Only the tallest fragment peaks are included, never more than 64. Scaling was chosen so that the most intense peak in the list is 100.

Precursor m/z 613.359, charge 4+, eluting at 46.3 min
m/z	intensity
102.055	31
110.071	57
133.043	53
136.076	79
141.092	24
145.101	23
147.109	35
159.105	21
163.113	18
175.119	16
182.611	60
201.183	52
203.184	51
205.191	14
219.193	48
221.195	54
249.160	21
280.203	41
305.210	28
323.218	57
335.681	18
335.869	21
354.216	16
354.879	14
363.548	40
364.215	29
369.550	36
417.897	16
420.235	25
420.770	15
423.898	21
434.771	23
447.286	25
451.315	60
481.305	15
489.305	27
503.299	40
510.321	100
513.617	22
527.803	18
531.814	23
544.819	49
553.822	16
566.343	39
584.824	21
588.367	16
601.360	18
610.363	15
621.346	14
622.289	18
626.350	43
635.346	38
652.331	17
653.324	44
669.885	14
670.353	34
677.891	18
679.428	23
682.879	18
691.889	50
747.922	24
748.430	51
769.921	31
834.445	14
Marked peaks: 451.315 (y1 +K(+304.21)); 566.343 (y2 +D); 679.428 (y3 +L); 420.235 (b1 +(+304.21)-D); 622.289 (b3 +SN(+0.98)); 527.803 (b4²⁺ +K(+304.21)); 584.824 (b5²⁺ +N); 635.346 (b6²⁺ +T); 691.889 (b7²⁺ +L); 748.430 (b8²⁺ +I); 626.350 (b6-H2O²⁺); 682.879 (b7-H2O²⁺); 136.076 (imm. Y); 305.210 (cleaved tag)
Top hit: (+304.21)-DSN(+0.98)K(+304.21)NTLIIYLDK(+304.21) [95%]
Mods: an iTRAQ 8-plex tag on the N-terminus, deamidation on N3, an iTRAQ 8-plex tag on K4 and an iTRAQ 8-plex tag on K13
Chemical formula: C89[13C]21H184N25[15N]3O33
Calculated monoisotopic mass: 2449.4196 Da
Share of listed intensity explained: 25%
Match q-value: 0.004
Order not fixed by the main ion series: S2-N3, I9-Y10

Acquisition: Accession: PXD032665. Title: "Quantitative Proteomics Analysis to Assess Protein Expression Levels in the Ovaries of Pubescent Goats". organism=Capra hircus. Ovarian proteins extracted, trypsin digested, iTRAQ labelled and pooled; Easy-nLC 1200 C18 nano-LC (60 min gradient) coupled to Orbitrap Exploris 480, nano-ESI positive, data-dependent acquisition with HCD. Peptides were generated by digestion with trypsin.